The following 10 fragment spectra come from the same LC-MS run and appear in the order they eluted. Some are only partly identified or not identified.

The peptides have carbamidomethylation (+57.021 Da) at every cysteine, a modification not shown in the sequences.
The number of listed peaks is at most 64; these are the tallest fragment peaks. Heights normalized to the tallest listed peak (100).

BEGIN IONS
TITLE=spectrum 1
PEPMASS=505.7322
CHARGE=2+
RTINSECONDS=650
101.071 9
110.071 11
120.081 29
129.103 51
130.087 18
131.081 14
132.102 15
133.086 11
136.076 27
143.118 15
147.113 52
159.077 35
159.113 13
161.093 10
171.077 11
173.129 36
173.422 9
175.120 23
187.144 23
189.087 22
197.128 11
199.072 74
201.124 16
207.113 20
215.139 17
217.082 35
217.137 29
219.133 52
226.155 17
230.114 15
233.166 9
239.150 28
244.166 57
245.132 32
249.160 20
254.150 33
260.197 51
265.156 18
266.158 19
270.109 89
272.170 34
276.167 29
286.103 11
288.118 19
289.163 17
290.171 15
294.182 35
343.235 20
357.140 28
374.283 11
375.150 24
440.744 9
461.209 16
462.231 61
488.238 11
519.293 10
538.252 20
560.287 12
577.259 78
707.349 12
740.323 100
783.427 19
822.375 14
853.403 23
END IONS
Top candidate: STDFVGDNR
Assignment confidence: 90%
Other contenders: none found
Matched peaks: imm F (120.081) | y1 (175.120) | b2 (189.087) | y2 (289.163) | y4 (461.209) | y7 (822.375) | y6 (707.349) | b3-H2O (286.103) | b2-H2O (171.077) | a2 (161.093)

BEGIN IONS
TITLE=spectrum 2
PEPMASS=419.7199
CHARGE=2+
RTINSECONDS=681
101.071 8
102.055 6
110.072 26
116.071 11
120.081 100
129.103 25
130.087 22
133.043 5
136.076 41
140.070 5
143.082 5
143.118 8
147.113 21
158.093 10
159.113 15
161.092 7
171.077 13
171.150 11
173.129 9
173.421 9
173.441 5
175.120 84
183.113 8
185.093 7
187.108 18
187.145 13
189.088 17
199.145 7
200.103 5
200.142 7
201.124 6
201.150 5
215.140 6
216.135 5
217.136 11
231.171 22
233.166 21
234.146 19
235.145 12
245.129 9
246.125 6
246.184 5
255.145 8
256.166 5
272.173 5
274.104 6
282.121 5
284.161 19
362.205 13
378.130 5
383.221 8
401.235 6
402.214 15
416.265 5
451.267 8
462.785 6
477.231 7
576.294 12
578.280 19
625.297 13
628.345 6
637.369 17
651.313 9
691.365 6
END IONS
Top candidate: FLTDGASK
Assignment confidence: 99%
Other contenders: none found
Matched peaks: imm F (120.081) | y1-H2O (129.103) | y1-NH3 (130.087) | a2 (233.166) | y1 (147.113) | y2 (234.146) | y6 (578.280) | b3 (362.205) | b4 (477.231) | int. TDG (274.104) | y7 (691.365) | y2-H2O (216.135)

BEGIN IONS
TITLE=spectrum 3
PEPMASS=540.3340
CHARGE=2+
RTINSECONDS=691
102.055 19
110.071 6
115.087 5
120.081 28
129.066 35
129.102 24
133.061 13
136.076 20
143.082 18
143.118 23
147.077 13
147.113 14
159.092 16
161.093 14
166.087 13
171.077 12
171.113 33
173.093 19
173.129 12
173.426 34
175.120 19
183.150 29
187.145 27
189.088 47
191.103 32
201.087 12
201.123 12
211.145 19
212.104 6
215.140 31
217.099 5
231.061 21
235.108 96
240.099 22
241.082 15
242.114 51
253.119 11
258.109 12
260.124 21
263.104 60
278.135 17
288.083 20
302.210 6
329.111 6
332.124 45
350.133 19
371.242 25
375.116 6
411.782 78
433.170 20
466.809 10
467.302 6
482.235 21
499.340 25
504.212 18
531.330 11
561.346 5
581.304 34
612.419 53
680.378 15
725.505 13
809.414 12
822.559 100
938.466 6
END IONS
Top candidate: EQPIIKPVR
Assignment confidence: 99%
Other contenders: none found
Matched peaks: y7 (822.559) | y7^2+ (411.782) | y5 (612.419) | y3 (371.242) | y4 (499.340) | b2-H2O (240.099) | y1 (175.120) | a1 (102.055) | b2-NH3 (241.082) | y6 (725.505) | b2 (258.109) | parent-H2O^2+ (531.330) | y8-NH3^2+ (467.302)

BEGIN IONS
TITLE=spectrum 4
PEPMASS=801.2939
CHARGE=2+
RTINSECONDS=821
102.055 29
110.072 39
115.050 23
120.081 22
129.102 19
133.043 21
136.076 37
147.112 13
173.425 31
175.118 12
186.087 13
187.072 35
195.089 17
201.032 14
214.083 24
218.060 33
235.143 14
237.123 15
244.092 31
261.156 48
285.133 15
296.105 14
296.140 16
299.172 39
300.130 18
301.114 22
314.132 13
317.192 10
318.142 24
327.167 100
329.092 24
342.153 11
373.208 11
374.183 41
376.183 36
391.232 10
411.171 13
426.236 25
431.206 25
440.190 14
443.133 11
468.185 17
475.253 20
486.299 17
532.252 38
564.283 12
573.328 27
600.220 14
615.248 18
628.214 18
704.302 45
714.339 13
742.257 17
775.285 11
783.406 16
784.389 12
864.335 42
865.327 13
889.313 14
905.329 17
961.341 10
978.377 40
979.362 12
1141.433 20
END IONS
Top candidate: GGEGCYNCGDTGHFA
Assignment confidence: 99%
Other contenders: none found
Matched peaks: y7 (704.302) | y8 (864.335) | y3 (374.183) | y9 (978.377) | imm H (110.072) | y5 (532.252) | imm Y (136.076) | b3 (244.092) | imm E (102.055) | y4 (431.206) | b2 (115.050) | b4 (301.114) | imm F (120.081) | imm C(cam) (133.043) | y10 (1141.433) | y2 (237.123) | b5-H2O (443.133) | y9-NH3 (961.341)

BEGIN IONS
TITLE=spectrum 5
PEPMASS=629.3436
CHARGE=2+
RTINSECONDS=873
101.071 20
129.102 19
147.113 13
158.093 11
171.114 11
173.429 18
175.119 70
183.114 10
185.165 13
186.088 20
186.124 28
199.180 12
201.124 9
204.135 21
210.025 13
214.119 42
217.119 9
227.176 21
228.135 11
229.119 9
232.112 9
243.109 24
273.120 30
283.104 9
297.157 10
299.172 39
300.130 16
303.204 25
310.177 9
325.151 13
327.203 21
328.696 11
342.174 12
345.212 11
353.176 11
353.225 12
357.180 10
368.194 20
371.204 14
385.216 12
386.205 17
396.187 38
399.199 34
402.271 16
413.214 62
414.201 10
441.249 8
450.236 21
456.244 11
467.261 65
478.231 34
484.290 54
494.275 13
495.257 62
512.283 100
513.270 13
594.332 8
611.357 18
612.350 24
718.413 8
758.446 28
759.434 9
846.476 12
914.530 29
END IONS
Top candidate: ASNAGVEGAVVVGK
Assignment confidence: 85%
Other contenders: none found
Matched peaks: b3 (273.120) | y10 (914.530) | y8 (758.446) | y2-H2O (186.124) | y3 (303.204) | y2 (204.135) | y1-H2O (129.102) | y4 (402.271) | y1 (147.113)

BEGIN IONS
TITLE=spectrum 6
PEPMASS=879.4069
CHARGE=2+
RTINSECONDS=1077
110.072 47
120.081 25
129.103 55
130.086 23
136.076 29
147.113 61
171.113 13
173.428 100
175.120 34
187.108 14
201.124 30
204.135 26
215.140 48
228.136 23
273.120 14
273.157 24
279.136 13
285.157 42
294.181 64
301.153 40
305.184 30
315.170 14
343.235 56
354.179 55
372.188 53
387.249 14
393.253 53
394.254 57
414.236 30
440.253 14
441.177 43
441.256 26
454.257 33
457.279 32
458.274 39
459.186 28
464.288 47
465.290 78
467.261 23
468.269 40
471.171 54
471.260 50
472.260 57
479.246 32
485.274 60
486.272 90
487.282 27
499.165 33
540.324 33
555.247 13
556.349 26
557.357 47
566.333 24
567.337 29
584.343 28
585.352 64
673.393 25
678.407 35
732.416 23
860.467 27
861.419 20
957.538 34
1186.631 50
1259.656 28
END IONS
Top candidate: MDDHPGGDEVLLSSTGK
Assignment confidence: 90%
Other contenders: none found
Matched peaks: y1 (147.113) | y1-H2O (129.103) | a4 (471.171) | imm H (110.072) | b4 (499.165) | y5 (479.246) | y3 (305.184) | y13 (1259.656) | y2 (204.135) | y9^2+ (467.261) | y1-NH3 (130.086) | y2-NH3 (187.108)

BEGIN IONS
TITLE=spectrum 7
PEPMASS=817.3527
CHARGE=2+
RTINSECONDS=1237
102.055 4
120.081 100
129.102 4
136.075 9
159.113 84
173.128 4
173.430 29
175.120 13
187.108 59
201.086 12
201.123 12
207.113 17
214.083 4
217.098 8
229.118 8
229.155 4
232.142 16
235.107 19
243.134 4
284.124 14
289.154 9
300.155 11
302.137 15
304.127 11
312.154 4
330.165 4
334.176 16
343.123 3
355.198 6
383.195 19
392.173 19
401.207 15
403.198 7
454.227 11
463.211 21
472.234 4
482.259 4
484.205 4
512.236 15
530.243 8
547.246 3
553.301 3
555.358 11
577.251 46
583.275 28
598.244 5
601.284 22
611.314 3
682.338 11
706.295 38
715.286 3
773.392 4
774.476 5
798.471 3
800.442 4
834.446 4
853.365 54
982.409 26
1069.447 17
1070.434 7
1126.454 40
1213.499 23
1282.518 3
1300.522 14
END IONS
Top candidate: SVFSSGSEFENACGR
Assignment confidence: 99%
Other contenders: none found
Matched peaks: imm F (120.081) | a2 (159.113) | b2 (187.108) | y7 (853.365) | y5 (577.251) | y10 (1126.454) | y6 (706.295) | y8 (982.409) | y11 (1213.499) | y4 (463.211) | y3 (392.173) | int. FS (235.107) | y9 (1069.447) | int. FS-CO (207.113) | y2 (232.142) | b3 (334.176) | y12 (1300.522) | y1 (175.120) | int. FS-H2O (217.098) | b4-H2O (403.198) | y11-H2O^2+ (598.244) | imm E (102.055) | b6-H2O (547.246) | y13-H2O^2+ (715.286) | y12-H2O (1282.518)

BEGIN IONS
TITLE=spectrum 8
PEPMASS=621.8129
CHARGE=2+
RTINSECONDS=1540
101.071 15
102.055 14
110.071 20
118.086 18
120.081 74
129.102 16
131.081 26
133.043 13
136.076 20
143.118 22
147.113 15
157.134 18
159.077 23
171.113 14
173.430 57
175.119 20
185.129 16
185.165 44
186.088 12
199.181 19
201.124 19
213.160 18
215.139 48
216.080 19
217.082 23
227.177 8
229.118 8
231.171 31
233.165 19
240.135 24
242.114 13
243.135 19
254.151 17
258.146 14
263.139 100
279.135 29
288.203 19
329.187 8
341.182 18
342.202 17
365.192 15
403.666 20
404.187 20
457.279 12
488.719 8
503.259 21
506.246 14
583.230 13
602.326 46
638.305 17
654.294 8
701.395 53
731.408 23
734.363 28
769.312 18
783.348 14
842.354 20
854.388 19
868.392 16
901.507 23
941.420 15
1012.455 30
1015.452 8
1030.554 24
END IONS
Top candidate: GTTDCLGHVALV
Assignment confidence: 70%
Other contenders: none found
Matched peaks: y2 (231.171) | b10 (1012.455) | a2 (131.081) | b2 (159.077) | imm H (110.071) | b8 (842.354) | y2-H2O (213.160) | y1 (118.086) | b9 (941.420) | b3-H2O (242.114) | imm C(cam) (133.043)

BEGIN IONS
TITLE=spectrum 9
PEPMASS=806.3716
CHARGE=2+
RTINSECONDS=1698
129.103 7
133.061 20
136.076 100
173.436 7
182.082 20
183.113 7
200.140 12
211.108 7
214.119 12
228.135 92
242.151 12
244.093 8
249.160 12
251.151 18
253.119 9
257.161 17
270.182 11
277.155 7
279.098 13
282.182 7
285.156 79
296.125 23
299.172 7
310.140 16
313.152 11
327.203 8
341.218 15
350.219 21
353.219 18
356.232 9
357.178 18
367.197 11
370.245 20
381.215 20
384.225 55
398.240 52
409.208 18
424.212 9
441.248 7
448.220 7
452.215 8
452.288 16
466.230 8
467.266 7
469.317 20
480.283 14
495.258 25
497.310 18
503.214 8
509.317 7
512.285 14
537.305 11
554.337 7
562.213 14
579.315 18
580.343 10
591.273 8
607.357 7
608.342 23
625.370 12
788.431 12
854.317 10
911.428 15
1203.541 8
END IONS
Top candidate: IHVPEGYDYELYN
Assignment confidence: 99%
Other contenders: none found
Matched peaks: imm Y (136.076) | y2 (296.125) | b3 (350.219) | y1 (133.061) | y3 (409.208) | b2 (251.151) | b8 (911.428) | int. PEGYD (562.213) | y2-NH3 (279.098) | b10 (1203.541)

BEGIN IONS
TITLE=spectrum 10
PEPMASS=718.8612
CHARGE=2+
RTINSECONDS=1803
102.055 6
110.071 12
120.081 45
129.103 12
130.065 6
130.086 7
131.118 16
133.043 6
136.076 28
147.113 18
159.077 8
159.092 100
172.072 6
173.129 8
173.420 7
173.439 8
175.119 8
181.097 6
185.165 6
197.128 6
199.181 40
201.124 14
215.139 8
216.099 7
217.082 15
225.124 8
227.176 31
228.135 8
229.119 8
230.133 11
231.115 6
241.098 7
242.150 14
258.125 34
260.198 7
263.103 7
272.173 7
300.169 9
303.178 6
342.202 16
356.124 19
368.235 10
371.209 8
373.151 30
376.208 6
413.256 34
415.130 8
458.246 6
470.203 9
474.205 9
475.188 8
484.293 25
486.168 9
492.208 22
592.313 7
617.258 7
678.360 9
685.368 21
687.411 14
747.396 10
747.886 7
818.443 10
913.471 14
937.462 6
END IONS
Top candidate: LQDDFMGGAEIIK
Assignment confidence: 85%
Other contenders: none found
Matched peaks: imm F (120.081) | y1 (147.113) | y7 (687.411) | b2 (242.150) | y1-H2O (129.103) | y8 (818.443) | b2-NH3 (225.124) | y2 (260.198) | y1-NH3 (130.086) | imm E (102.055)

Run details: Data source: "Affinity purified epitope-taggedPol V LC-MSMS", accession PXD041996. This one is from Arabidopsis thaliana. Conditions of this sample: strain: T87 cell line; material: cultured cells; genotype: stably expressing 3xFLAG-10xHis-NRPE1 and GFP; extract: anti-FLAG affinity purified Pol V complex; medium: JPL3 medium. Digestion protease: trypsin. Which instrument and fragmentation? Q Exactive and HCD.